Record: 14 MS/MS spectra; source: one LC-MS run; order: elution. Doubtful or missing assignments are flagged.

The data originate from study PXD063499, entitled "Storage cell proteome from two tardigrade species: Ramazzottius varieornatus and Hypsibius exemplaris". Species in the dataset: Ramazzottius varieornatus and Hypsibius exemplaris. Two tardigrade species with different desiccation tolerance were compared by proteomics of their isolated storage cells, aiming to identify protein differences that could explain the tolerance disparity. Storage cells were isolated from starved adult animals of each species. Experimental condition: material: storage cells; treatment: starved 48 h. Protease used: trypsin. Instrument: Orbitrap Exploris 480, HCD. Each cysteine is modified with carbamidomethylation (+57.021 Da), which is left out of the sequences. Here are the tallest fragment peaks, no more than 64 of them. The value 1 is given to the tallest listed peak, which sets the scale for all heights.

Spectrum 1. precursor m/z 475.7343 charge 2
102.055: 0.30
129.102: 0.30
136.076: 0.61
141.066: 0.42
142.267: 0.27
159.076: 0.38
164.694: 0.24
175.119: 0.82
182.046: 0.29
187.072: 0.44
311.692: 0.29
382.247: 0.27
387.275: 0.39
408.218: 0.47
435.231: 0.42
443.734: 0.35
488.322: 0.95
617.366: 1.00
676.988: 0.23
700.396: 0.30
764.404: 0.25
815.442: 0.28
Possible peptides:
#1 ADM(ox)ETLVR (confidence 95%)
Theoretical neutral mass: 949.4539 Da; Explained intensity: 49%; From protein: dihydropyrimidinase (BV898_05934, A0A1W0WYE2); Location: 144-151
What each peak is: immonium E at 102.055 | a2+ at 159.076 | y1+ at 175.119 | b2+ at 187.072 | y3+ at 387.275 | y4+ at 488.322 | y5+ at 617.366 | y6+ at 764.404

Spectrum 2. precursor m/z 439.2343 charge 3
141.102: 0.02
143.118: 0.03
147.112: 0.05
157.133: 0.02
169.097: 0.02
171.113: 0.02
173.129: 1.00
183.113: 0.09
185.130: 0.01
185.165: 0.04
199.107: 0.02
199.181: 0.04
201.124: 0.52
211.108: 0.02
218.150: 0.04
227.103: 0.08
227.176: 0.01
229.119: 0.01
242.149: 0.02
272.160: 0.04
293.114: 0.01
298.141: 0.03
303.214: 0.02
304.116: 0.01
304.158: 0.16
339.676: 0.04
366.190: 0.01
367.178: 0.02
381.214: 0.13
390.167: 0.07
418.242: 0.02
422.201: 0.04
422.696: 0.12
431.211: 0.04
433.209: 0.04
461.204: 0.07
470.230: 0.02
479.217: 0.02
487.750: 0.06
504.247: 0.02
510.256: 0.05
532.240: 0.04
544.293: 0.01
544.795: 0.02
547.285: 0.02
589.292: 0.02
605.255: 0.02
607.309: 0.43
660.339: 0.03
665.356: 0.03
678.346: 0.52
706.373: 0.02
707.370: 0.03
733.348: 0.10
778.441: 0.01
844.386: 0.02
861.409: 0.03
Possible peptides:
#1 EVLLQGEEDRK (confidence 95%)
Theoretical neutral mass: 1314.6779 Da; Explained intensity: 25%; From protein: Paramyosin (BV898_02601, A0A1W0X882); Location: 765-775
What each peak is: y1+ at 147.112 | a2+ at 201.124 | b2-H2O+ at 211.108 | b2+ at 229.119 | y2+ at 303.214 | y6++ at 367.178 | y3+ at 418.242 | y7-H2O++ at 422.201 | y7-NH3++ at 422.696 | y7++ at 431.211 | y8++ at 487.750 | y9++ at 544.293 | y4+ at 547.285 | y6+ at 733.348 | y7-NH3+ at 844.386 | y7+ at 861.409

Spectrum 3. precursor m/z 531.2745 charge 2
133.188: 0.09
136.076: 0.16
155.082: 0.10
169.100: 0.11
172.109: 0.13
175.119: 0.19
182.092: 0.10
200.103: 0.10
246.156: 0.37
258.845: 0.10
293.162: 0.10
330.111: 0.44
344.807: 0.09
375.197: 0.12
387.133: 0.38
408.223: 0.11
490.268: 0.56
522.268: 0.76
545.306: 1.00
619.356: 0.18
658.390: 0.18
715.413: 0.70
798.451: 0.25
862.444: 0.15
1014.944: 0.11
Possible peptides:
#1 QAM(ox)GLGIEAR (confidence 99%)
Theoretical neutral mass: 1060.5335 Da; Explained intensity: 74%
What each peak is: a2+ at 172.109 | y1+ at 175.119 | b2-H2O+ at 182.092 | b2+ at 200.103 | y2+ at 246.156 | b3-NH3+ at 330.111 | y3+ at 375.197 | b4-NH3+ at 387.133 | parent-H2O++ at 522.268 | y5+ at 545.306 | y6+ at 658.390 | y7+ at 715.413 | y8-CH4SO+ at 798.451 | y8+ at 862.444

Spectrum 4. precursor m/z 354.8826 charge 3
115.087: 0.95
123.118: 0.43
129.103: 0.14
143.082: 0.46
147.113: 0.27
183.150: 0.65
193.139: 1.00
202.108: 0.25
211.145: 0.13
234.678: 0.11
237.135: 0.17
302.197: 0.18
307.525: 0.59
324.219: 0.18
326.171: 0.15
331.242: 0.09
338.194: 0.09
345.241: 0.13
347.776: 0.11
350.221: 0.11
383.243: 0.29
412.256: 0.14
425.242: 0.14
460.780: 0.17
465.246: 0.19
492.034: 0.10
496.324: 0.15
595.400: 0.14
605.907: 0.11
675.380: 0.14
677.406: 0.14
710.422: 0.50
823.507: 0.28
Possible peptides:
#1 AAPLDVIHVK (confidence 99%)
Theoretical neutral mass: 1061.6233 Da; Explained intensity: 55%; From protein: Phosphatidylethanolamine-binding protein-like protein F40A3.3 (BV898_00547, A0A1W0XE24); Location: 18-27
What each peak is: a2+ at 115.087 | y1-H2O+ at 129.103 | b2+ at 143.082 | y1+ at 147.113 | y8+++ at 307.525 | int PLD at 326.171 | int VIH at 350.221 | y3+ at 383.243 | y7++ at 412.256 | int PLDV at 425.242 | y8++ at 460.780 | int DVIH at 465.246 | y4+ at 496.324 | y5+ at 595.400 | int PLDVIH at 675.380 | y6+ at 710.422 | y7+ at 823.507

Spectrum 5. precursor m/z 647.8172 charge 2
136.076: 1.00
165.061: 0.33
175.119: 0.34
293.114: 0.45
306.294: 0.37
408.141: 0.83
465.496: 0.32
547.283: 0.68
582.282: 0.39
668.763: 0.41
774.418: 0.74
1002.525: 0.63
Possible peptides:
#1 YEDIQVEVSGR (confidence 95%)
Theoretical neutral mass: 1293.6201 Da; Explained intensity: 72%; From protein: RNA helicase (BV898_13155, A0A1W0WBN9); Location: 408-418
What each peak is: immonium Y at 136.076 | y1+ at 175.119 | b2+ at 293.114 | b3+ at 408.141 | y5+ at 547.283 | y7+ at 774.418 | y9+ at 1002.525

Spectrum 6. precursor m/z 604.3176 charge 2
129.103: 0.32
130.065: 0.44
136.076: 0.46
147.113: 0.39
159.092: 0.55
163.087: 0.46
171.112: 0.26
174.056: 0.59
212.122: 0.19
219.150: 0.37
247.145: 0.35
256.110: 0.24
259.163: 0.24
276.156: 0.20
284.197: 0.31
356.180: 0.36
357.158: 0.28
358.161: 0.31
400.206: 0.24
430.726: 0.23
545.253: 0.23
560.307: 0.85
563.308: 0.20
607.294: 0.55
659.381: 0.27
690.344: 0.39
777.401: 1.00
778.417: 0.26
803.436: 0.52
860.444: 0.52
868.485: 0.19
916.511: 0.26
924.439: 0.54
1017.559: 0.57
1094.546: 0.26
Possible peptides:
#1 LGLM(ox)GITTEEK (confidence 98%)
Theoretical neutral mass: 1206.6166 Da; Explained intensity: 38%; From protein: Short-chain specific acyl-CoA dehydrogenase, mitochondrial (BV898_02621, A0A1W0X854); Location: 80-90
What each peak is: y1-H2O+ at 129.103 | y1+ at 147.113 | b2+ at 171.112 | y2+ at 276.156 | b3+ at 284.197 | y5+ at 607.294 | y7+ at 777.401 | b8+ at 803.436 | y8-CH4SO+ at 860.444 | b9-CH4SO+ at 868.485 | y8+ at 924.439 | y10+ at 1094.546

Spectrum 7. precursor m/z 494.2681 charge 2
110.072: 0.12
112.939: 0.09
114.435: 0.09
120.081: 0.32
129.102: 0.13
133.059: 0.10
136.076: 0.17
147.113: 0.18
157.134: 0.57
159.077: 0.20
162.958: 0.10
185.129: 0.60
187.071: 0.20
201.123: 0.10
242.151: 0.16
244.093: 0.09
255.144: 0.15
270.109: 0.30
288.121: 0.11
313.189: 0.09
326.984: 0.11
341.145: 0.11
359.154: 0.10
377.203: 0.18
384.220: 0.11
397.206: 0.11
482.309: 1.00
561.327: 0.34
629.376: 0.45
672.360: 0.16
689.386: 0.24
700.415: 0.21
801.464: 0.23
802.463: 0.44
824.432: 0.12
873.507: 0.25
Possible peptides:
#1 GETAFPIPR (confidence 85%)
Theoretical neutral mass: 986.5185 Da; Explained intensity: 42%; From protein: NADH dehydrogenase [ubiquinone] 1 alpha subcomplex subunit 7 (BV898_02033, A0A1W0X9J7); Location: 104-112
What each peak is: immonium F at 120.081 | a2+ at 159.077 | b2+ at 187.071 | y2-NH3+ at 255.144 | b3-H2O+ at 270.109 | b3+ at 288.121 | b4-H2O+ at 341.145 | b4+ at 359.154 | y4+ at 482.309 | y5+ at 629.376 | y6+ at 700.415 | y7+ at 801.464
Probable co-eluting peptide: LALQALTEK (2+), giving y1+ at 147.113 | b2+ at 185.129 | y3+ at 377.203 | y5+ at 561.327 | y6+ at 689.386 | y7+ at 802.463 | y8+ at 873.507

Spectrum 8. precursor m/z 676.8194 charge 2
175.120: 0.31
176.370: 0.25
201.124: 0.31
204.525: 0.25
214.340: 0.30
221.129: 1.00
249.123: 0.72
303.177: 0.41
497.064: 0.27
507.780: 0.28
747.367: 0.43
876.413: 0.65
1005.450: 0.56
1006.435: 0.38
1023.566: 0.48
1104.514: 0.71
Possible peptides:
#1 TFVEELDTDQR (confidence 98%)
Theoretical neutral mass: 1351.6256 Da; Explained intensity: 66%; From protein: 6-phosphogluconolactonase (BV898_08848, A0A1W0WP55); Location: 347-357
What each peak is: y1+ at 175.120 | a2+ at 221.129 | b2+ at 249.123 | y2+ at 303.177 | y6+ at 747.367 | y7+ at 876.413 | y8+ at 1005.450 | y9+ at 1104.514

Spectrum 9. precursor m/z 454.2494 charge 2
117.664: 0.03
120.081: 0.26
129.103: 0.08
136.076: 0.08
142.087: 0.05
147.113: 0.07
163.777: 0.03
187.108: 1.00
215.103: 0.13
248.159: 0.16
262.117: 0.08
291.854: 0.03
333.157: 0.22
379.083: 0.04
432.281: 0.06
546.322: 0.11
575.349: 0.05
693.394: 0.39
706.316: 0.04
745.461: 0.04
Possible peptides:
#1 DVFNAITK (confidence 90%)
Theoretical neutral mass: 906.4811 Da; Explained intensity: 87%; From protein: Long-chain-fatty-acid--CoA ligase (BV898_07273, A0A1W0WTW5); Location: 666-673
What each peak is: immonium F at 120.081 | y1-H2O+ at 129.103 | y1+ at 147.113 | a2+ at 187.108 | b2+ at 215.103 | y2+ at 248.159 | int FN at 262.117 | int FNA at 333.157 | y4+ at 432.281 | y5+ at 546.322 | y6+ at 693.394

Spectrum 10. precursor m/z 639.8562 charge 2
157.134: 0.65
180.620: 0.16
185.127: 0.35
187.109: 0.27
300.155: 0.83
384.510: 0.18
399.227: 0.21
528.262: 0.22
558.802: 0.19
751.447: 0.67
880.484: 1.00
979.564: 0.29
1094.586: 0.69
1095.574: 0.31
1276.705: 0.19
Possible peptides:
#1 LADLDSFTRLK (confidence 80%)
What each peak is: a2+ at 157.134 | b2+ at 185.127 | b3+ at 300.155 | b5+ at 528.262 | y6+ at 751.447 | y8+ at 979.564 | y9+ at 1094.586

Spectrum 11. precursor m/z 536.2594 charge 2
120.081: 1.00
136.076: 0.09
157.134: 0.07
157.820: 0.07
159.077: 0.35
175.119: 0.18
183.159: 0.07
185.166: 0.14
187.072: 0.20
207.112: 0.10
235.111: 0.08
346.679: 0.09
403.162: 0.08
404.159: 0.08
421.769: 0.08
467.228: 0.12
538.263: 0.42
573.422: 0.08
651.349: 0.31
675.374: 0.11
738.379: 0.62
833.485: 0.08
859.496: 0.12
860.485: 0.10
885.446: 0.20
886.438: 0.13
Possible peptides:
#1 DAFSLAYER (confidence 98%)
Theoretical neutral mass: 1070.5033 Da; Explained intensity: 72%; From protein: Microsomal triglyceride transfer protein large subunit (BV898_10389, A0A1W0WJY7); Location: 607-615
What each peak is: immonium F at 120.081 | immonium Y at 136.076 | a2+ at 159.077 | y1+ at 175.119 | b2+ at 187.072 | b4-H2O+ at 403.162 | y3+ at 467.228 | y4+ at 538.263 | y5+ at 651.349 | y6+ at 738.379 | y7+ at 885.446

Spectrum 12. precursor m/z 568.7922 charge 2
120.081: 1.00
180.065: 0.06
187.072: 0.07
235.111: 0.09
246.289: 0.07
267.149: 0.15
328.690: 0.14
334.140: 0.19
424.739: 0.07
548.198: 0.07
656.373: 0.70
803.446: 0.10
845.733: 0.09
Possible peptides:
#1 ADFFPANGLGK (confidence 75%)
What each peak is: immonium F at 120.081 | b2+ at 187.072 | y7++ at 328.690 | b3+ at 334.140 | y7+ at 656.373 | y8+ at 803.446

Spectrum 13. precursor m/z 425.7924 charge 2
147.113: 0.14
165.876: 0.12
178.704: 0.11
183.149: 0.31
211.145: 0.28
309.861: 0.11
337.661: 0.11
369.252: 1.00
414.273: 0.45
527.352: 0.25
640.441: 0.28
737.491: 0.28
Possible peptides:
#1 IPLLPGIK (confidence 95%)
Theoretical neutral mass: 849.5688 Da; Explained intensity: 87%; From protein: glutathione transferase (BV898_04248, A0A1W0X2G1); Location: 186-193
What each peak is: y1+ at 147.113 | a2+ at 183.149 | b2+ at 211.145 | y7++ at 369.252 | y4+ at 414.273 | y5+ at 527.352 | y6+ at 640.441 | y7+ at 737.491

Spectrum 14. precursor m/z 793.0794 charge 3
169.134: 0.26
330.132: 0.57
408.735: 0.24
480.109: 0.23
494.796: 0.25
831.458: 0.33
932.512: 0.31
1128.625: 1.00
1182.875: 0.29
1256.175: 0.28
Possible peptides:
#1 DDVFITTTEQVPVTSVVELER (confidence 60%)
What each peak is: b3+ at 330.132 | y7+ at 831.458 | y8+ at 932.512 | y10+ at 1128.625